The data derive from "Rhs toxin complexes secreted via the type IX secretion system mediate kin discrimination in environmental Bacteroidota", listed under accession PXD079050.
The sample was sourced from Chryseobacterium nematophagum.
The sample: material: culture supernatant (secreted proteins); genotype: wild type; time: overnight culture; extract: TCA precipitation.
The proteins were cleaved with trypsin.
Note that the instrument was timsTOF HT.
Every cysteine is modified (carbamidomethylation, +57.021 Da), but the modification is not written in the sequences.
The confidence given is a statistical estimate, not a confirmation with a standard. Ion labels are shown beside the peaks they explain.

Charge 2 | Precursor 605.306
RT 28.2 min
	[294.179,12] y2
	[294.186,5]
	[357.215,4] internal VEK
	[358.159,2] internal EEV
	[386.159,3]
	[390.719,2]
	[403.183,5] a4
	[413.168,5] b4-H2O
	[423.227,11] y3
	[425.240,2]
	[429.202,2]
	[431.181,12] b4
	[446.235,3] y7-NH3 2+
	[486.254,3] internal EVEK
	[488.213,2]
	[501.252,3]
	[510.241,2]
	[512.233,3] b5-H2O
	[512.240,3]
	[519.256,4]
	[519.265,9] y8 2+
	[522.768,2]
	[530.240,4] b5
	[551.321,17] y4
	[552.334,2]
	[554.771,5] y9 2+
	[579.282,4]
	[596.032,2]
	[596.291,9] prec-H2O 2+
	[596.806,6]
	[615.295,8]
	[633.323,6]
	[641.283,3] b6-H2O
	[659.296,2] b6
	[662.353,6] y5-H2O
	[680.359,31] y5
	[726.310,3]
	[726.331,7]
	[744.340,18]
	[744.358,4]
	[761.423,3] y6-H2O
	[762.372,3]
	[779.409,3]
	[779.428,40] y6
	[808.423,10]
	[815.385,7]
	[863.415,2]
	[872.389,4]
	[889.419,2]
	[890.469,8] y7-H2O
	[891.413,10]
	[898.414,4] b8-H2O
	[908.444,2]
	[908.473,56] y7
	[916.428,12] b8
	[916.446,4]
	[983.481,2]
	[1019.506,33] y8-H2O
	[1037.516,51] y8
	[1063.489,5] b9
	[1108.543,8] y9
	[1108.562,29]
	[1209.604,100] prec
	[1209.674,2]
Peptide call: TAEEVEKEFK (99%)
Mods: none; Molecular formula: C53H84N12O20; Backbone bonds with an ion: 9 of 9; Measured neutral mass: 1208.597 Da; Peptide ends: one end was not made by the enzyme; Residues the ladder does not order: none